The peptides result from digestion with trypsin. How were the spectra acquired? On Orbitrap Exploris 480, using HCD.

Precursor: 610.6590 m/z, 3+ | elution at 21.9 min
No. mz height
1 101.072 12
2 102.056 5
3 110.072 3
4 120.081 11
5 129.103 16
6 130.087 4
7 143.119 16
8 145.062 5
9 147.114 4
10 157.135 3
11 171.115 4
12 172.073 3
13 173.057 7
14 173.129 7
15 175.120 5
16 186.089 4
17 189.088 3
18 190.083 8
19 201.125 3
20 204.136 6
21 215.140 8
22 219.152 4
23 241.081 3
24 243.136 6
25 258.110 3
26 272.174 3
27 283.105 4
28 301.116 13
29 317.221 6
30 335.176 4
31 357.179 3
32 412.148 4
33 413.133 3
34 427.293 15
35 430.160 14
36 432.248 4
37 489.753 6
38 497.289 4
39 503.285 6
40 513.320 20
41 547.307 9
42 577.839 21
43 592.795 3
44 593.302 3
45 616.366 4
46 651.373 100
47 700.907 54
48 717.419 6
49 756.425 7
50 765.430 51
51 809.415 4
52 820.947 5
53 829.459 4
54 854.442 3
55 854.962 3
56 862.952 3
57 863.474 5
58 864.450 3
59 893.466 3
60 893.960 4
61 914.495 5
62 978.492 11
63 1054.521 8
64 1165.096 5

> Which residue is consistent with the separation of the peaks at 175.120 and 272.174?
With a residue mass of 97.053, proline (P) matches the gap of 97.054.

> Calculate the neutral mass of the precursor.
Using (m/z − 1.00728) × 3, the mass is 1828.955 Da.

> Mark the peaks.
- 175.120: y1 +R
- 272.174: y2 +P
- 427.293: y7²⁺
- 513.320: y9²⁺ +GD
- 577.839: y10²⁺ +E
- 651.373: y11²⁺ +F
- 700.907: y12²⁺ +V
- 765.430: y13²⁺ +E
- 829.459: y14²⁺ +Q
- 173.057: b2 +DG
- 301.116: b3 +Q
- 430.160: b4 +E
- 756.425: y13-H2O²⁺
- 820.947: y14-NH3²⁺
- 283.105: b3-H2O
- 412.148: b4-H2O
- 413.133: b4-NH3
- 145.062: a2
- 186.089: int. GQ
- 258.110: int. QE
- 101.072: immonium Q
- 102.056: immonium E
- 120.081: immonium F

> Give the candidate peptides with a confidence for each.
* DGQEVFEGDIIARKPR - 0.99
Apparently also in the isolation window: LENM(+15.99)TLADLGK (2+), giving y1 147.114, y2 204.136, b2 243.136, y3 317.221, b3 357.179, y4 432.248, y5 503.285, y6 616.366, y7 717.419, y8 864.450, y9 978.492